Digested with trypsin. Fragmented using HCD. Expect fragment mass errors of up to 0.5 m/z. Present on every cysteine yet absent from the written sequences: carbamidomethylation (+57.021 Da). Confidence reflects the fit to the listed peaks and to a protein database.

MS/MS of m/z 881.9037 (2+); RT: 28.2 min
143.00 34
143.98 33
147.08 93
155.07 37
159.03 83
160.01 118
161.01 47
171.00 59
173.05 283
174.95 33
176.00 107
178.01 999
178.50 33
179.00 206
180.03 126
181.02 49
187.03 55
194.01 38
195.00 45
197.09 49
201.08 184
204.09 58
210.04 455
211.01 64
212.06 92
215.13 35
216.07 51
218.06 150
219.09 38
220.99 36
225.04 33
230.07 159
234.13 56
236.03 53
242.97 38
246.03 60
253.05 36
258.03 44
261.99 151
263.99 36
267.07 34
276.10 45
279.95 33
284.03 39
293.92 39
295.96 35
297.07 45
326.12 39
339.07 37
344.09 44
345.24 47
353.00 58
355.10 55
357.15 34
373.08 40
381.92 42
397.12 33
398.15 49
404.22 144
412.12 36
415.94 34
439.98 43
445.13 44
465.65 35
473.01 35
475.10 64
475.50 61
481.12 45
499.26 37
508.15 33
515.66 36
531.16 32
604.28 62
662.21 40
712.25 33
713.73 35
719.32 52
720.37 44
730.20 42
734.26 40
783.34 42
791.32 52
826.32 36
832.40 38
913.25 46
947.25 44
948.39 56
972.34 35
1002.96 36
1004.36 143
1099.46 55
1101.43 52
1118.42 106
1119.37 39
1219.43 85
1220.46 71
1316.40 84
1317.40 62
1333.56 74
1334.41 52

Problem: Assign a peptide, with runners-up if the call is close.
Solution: TVTQNTNGNNDEAWAK
Assignment confidence: near certain
Competing matches: n/a

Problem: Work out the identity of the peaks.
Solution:
173.05	a2+
201.08	b2+
218.06	y2+
404.22	y3+
1004.36	y9+
1118.42	y10+
147.08	y1+
1219.43	y11+
159.03	imm(W)
1333.56	y12+
1220.46	y11+ M+1
604.28	y5+
1101.43	y10-NH3+
719.32	y6+
1334.41	y12+ M+1
284.03	b3-H2O+
1119.37	y10+ M+1
412.12	b4-H2O+

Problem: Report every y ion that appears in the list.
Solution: y1, y2, y3, y5, y6, y9, y10, y11 and y12.

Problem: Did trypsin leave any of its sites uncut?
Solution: None were missed.